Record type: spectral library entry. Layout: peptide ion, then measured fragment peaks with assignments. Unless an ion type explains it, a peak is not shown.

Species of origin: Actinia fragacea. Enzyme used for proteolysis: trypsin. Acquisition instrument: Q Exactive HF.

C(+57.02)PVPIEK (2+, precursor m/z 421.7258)
[102.055,12] "imm(E)"
[129.102,34] "y1-H2O"
[130.086,22] "y1-NH3"
[133.043,38] "a1"
[147.112,34] "y1"
[169.133,17] "int. PV-CO"
[183.149,11] "int. PI-CO"
[197.128,15] "int. PV"
[211.144,10] "int. PI"
[258.090,9] "b2"
[258.144,22] "y2-H2O"
[276.155,25] "y2"
[340.186,19] "int. PIE"
[341.709,13] "y6 2+"
[357.158,50] "b3"
[389.238,7] "y3"
[412.717,11] "precursor-H2O 2+"
[454.210,7] "b4"
[486.291,100] "y4"
[585.359,25] "y5"
[682.412,20] "y6"
Confidence: 99%

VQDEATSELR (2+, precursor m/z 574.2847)
[101.071,9] "imm(Q)"
[102.055,10] "imm(E)"
[175.119,18] "y1"
[200.139,6] "a2"
[211.107,22] "b2-NH3"
[228.134,27] "b2"
[244.093,11] "int. QD"
[245.076,6] "int. DE"
[288.202,15] "y2"
[343.161,6] "b3"
[504.276,12] "y4"
[515.742,7] "y9-H2O 2+"
[605.323,21] "y5"
[676.360,27] "y6"
[787.390,6] "y7-H2O"
[805.398,25] "y7"
[920.429,100] "y8"
[1031.464,13] "y9-NH3"
Confidence: 99%

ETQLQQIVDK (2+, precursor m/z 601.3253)
[101.071,96] "imm(Q)"
[102.055,33] "a1"
[129.101,44] "y1-H2O"
[130.086,36] "y1-NH3"
[147.112,69] "y1"
[213.086,32] "b2-H2O"
[262.138,90] "y2"
[341.144,100] "b3-H2O"
[361.208,51] "y3"
[370.206,40] "int. QLQ"
[474.293,44] "y4"
[477.272,26] "y8-H2O 2+"
[585.322,25] "y5-NH3"
[713.378,30] "y6-NH3"
[730.405,64] "y6"
[843.491,67] "y7"
Confidence: 99%